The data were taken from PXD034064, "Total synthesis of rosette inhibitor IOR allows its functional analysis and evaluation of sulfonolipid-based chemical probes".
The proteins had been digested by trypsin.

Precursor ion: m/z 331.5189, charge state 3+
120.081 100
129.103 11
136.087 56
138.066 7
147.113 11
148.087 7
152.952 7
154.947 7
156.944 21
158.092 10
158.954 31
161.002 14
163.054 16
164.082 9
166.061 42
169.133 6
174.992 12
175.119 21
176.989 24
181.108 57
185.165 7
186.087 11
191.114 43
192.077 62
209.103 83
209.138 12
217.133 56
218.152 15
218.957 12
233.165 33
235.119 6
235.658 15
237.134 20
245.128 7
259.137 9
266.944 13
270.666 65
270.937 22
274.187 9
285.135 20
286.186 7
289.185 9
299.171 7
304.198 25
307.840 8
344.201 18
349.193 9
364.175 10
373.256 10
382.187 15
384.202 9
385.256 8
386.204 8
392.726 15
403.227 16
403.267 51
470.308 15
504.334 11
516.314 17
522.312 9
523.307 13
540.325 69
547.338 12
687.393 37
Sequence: no peptide assigned
Precursor neutral mass: 991.535 Da